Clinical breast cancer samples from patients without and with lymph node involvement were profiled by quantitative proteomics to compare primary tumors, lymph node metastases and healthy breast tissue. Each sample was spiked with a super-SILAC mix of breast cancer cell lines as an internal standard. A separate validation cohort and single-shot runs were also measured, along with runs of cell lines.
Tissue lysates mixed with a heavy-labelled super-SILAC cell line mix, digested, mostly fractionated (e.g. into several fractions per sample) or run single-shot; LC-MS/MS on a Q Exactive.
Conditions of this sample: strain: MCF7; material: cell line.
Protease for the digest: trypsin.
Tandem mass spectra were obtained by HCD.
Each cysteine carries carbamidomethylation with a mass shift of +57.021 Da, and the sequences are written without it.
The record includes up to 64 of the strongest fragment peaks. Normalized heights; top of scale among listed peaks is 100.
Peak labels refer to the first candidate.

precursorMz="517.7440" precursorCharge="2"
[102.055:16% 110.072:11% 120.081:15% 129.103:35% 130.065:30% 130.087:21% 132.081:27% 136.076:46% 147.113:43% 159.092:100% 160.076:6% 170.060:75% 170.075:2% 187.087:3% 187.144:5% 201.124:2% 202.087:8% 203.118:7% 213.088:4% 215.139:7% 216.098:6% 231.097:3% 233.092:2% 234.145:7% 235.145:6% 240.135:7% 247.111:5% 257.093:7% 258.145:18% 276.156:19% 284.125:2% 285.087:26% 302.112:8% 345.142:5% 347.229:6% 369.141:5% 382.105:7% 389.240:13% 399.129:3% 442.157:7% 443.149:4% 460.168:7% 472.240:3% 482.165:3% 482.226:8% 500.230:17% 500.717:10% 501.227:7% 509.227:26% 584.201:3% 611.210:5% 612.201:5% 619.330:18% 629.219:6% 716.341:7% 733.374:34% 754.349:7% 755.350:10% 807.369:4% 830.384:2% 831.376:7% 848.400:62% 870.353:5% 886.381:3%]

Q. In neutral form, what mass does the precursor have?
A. (m/z − 1.00728) × 2 = 1033.473 Da.

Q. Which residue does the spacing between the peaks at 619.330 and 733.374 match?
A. The residue mass of asparagine (N) is 114.043, which matches the gap of 114.044.

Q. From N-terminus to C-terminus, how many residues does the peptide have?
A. Residue count: 8.

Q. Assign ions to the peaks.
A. 159.092: imm. W | 848.400: y7 | 147.113: y1 | 129.103: y1-18 | 733.374: y6 | 509.227: parent-17(2+) | 130.087: y1-17 | 276.156: y2 | 619.330: y5 | 258.145: y2-18 | 102.055: imm. E | 389.240: y3 | 302.112: b2 | 460.168: internal DNTE | 831.376: y7-17 | 716.341: y6-17 | 629.219: b5-17 | 216.098: internal NT | 345.142: internal NTE | 213.088: internal TE-18 | 231.097: internal TE | 399.129: b3-17 | 830.384: y7-18

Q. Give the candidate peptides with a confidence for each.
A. WDNTEIEK - 0.99

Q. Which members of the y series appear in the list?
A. y1, y2, y3, y5, y6 and y7.

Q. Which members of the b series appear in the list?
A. b2.

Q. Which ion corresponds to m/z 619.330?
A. You are looking at y5 at m/z 619.330, which corresponds to the last 5 residues (TEIEK), charge 1+.

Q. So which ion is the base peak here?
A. mz=159.092; ion=imm. W; description=the immonium ion of tryptophan